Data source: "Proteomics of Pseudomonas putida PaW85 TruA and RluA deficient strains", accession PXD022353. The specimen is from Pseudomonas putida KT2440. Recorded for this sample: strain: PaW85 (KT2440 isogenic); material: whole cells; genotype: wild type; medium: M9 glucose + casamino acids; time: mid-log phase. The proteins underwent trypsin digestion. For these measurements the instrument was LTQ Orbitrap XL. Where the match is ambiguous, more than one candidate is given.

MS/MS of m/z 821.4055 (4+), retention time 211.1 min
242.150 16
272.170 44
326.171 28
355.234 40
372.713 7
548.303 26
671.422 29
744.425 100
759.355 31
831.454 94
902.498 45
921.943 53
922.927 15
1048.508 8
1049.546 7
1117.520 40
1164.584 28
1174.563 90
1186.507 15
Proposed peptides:
- MDPKRDTVMIDNTPIDYLDFASPVSGLGSK (0.90)
Mods: none; Monoisotopic mass: 3281.5948 Da; Precursor mass error: -0.6 ppm; Backbone bonds with an ion: 9 of 29; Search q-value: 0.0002; Taxon: Pseudomonas putida; Precursor neutral mass: 3281.593 Da
Peak identities: 548.30 (y6), 744.43 (y8), 372.71 (y8(2+)), 831.45 (y9), 902.50 (y10), 1049.55 (y11), 1164.58 (y12), 1048.51 (y20(2+)), 759.36 (b13(2+)), 921.94 (b16(2+)), 1117.52 (b19(2+)), 326.17 (internal-PID)